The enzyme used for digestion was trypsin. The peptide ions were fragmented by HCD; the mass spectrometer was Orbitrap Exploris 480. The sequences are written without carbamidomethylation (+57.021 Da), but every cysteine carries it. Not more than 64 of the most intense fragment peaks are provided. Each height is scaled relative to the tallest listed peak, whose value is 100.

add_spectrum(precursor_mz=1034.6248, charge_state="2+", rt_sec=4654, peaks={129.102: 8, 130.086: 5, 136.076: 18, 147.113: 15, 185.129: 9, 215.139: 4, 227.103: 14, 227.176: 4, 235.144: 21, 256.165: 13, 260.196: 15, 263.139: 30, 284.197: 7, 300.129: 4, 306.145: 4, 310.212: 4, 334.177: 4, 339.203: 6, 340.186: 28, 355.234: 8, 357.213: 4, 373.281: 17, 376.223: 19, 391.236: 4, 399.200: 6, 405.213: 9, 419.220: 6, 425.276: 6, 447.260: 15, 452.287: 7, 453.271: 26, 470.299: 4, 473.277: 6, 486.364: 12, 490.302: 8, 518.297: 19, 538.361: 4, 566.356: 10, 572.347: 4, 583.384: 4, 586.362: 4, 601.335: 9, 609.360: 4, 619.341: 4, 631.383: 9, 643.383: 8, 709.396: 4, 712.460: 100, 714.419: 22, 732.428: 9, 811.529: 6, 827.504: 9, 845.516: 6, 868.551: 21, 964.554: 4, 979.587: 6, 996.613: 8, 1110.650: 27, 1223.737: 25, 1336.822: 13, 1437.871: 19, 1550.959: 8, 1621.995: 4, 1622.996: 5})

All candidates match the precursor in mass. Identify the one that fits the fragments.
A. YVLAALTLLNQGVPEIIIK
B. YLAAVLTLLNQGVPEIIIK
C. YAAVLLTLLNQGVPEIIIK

A (YVLAALTLLNQGVPEIIIK).

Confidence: 0.99
Peak identities:
129.102,y1-H2O
130.086,y1-NH3
136.076,immonium Y
147.113,y1
185.129,int LA
215.139,int LT
227.103,int PE
227.176,int LL
235.144,a2
256.165,int LAA
260.196,y2
263.139,b2
284.197,int VLA
300.129,int NQG
340.186,int PEI
355.234,int VLAA
357.213,int AALT
373.281,y3
376.223,b3
399.200,int NQGV
447.260,b4
453.271,int PEII
486.364,y4
490.302,a5
518.297,b5
566.356,int PEIII
631.383,b6
712.460,y6
714.419,b7-H2O
732.428,b7
811.529,y7
827.504,b8-H2O
845.516,b8
868.551,y8
979.587,y9-NH3
996.613,y9
1110.650,y10
1223.737,y11
1336.822,y12
1437.871,y13
1550.959,y14
1621.995,y15
1622.996,y15 M+1